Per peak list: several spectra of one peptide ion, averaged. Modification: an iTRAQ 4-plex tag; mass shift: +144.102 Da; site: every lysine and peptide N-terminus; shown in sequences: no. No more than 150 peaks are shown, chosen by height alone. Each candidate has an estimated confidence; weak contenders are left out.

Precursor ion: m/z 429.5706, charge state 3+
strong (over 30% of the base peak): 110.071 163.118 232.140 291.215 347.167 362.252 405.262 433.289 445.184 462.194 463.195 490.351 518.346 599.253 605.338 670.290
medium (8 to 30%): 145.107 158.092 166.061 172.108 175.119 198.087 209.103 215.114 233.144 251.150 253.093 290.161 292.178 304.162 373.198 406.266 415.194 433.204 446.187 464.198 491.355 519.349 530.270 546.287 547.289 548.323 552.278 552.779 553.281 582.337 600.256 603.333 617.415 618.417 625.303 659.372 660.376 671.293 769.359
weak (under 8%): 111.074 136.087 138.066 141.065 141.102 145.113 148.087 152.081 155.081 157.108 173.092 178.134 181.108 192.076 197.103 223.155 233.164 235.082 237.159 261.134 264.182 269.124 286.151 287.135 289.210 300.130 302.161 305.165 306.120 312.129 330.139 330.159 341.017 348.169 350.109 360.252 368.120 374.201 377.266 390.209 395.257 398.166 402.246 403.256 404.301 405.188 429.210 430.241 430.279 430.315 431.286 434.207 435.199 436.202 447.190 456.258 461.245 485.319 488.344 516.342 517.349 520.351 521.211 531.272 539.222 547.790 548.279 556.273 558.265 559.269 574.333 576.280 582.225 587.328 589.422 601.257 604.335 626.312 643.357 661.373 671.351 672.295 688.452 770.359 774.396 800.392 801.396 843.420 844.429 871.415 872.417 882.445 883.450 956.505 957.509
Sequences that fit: {"FLIVAHDDGR": "confident, 99%"}
Monoisotopic mass: 1285.6901 Da; Matched intensity: 48%; Bond coverage: 9 of 9; Residues the ladder does not order: none
Fragment matches: {"110.071": "imm H", "111.074": "imm H isotope", "145.107": "tag ion", "157.108": "y1-H2O", "158.092": "y1-NH3", "175.119": "y1", "181.108": "internal-AH-CO", "209.103": "internal-AH", "215.114": "y2-NH3", "232.140": "y2", "233.144": "y2 isotope", "253.093": "internal-HD", "264.182": "a1", "292.178": "b1", "300.130": "y5++", "330.139": "y3-NH3", "347.167": "y3", "348.169": "y3 isotope", "368.120": "internal-HDD", "377.266": "a2", "405.262": "b2", "406.266": "b2 isotope", "462.194": "y4", "463.195": "y4 isotope", "464.198": "y4 2nd isotope", "490.351": "a3", "491.355": "a3 isotope", "518.346": "b3", "519.349": "b3 isotope", "520.351": "b3 2nd isotope", "582.225": "y5-NH3", "589.422": "a4", "599.253": "y5", "600.256": "y5 isotope", "601.257": "y5 2nd isotope", "617.415": "b4", "618.417": "b4 isotope", "670.290": "y6", "671.293": "y6 isotope", "672.295": "y6 2nd isotope", "688.452": "b5", "769.359": "y7", "770.359": "y7 isotope", "882.445": "y8", "883.450": "y8 isotope"}

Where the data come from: Derived from Plasmodium falciparum. For these spectra the fragmentation method was HCD.